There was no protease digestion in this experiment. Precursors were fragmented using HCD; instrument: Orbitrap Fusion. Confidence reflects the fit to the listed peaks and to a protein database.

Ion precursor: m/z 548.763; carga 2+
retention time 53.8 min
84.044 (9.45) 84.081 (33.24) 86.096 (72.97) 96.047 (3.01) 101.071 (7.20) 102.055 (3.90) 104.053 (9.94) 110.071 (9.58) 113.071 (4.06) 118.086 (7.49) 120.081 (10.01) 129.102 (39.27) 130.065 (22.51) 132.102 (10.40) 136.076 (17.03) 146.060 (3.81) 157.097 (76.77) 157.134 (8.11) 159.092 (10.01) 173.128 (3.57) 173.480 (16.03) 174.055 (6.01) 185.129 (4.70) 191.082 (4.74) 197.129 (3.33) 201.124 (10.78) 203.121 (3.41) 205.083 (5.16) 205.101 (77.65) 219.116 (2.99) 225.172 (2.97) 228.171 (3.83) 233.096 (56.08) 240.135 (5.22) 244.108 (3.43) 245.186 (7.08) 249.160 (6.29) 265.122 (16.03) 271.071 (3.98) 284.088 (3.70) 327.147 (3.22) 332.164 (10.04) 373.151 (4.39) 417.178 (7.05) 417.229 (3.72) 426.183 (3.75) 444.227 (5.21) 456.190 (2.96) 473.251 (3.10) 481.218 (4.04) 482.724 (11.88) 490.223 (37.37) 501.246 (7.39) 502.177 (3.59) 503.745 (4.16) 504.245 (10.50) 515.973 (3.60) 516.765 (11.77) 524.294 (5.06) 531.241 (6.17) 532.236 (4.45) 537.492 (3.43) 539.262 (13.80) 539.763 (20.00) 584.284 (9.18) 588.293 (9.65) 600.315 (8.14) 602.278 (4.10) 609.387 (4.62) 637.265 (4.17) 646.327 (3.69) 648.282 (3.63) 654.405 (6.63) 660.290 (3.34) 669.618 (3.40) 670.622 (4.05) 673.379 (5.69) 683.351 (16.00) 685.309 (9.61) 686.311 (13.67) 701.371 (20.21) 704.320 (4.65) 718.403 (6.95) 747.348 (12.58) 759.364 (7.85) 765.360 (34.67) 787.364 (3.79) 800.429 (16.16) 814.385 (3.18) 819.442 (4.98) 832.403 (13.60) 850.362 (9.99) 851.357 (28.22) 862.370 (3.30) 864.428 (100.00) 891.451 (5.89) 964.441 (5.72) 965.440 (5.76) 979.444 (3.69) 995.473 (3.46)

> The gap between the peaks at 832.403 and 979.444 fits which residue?
That is a gap of 147.041, so it matches methionine (M) with oxidation (residue mass 147.035).

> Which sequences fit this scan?
TMVKEGWM(ox)V (almost certain)

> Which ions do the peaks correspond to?
Imm-E-H2O (84.044), Imm-K-NH3 (84.081), Imm-E (102.055), Imm-M (104.053), y1 (118.086), Imm-W (159.092), y2-CH4SO (201.124), a2 (205.101), b2 (233.096), y2 (265.122), b3 (332.164), int EGW (373.151), y4-CH4SO (444.227), b8-H2O++ (481.218), b8++ (490.223), int KEGW (501.246), precursor-CH4SO++ (516.765), precursor-H2O++ (539.763), y5 (637.265), b6 (646.327), y6-H2O (747.348), y6 (765.360), y7-CH4SO (800.429), b7-H2O (814.385), b7 (832.403), y7 (864.428), b8 (979.444), y8 (995.473)

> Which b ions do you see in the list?
b2, b3, b6, b7 and b8.

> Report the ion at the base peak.
The ion y7 accounts for m/z 864.428: the last 7 residues (VKEGWMV), charge 1+.

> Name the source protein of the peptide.
Serine/threonine-protein kinase D3 (PRKD3, O94806), residues 416 to 424.

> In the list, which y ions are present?
y1, y2, y5, y6, y7 and y8.